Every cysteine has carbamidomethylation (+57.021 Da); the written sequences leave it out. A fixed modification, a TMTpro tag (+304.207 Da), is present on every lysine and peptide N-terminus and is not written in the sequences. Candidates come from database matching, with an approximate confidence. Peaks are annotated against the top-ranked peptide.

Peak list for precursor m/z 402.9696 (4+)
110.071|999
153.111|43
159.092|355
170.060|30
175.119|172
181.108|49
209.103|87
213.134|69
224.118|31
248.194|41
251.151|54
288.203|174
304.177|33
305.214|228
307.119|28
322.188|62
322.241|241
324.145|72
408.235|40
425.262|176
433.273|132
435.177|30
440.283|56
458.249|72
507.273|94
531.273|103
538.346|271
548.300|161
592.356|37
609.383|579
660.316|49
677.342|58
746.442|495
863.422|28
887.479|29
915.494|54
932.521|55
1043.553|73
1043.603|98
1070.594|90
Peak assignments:
ion	m/z
y1 +R	175.119
y2 +L	288.203
y3 +H	425.262
y3++	213.134
y4 +L	538.346
y5 +A	609.383
y6 +H	746.442
y7 +W	932.521
b1 +Q	433.273
b2 +D	548.300
b3 +E	677.342
b4 +W	863.422
y3-NH3	408.235
y5-NH3	592.356
y7-NH3	915.494
y7-NH3++	458.249
y8-H2O	1043.553
b2-NH3	531.273
b3-NH3	660.316
internal HA-CO	181.108
internal HA	209.103
internal LH	251.151
internal HAL	322.188
internal WH	324.145
immonium H	110.071
immonium W	159.092
whole tag	305.214
Hits:
* QDEWHALHLR	confident
Elemental formula: C66[13C]7H110N20[15N]2O19
Theoretical neutral mass: 1607.8493 Da
Precursor mass error: -0.0 ppm
Matched intensity: 85%
Protein match: Transmembrane protein 178B (Tmem178b, A0A8I6A4J4)
Protein's organism: Rattus norvegicus
Residues whose order the peaks leave open: none

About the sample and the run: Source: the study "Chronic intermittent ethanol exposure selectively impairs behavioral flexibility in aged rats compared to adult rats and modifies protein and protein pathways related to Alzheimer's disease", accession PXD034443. The sample under study is from Rattus norvegicus. Sample conditions: material: hippocampus; time: young adult (8 weeks old at start); tmt mix: ethanol gavage and water gavage rats; fraction: 21. The digesting enzyme was trypsin. Tandem mass spectra were obtained on Q Exactive HF.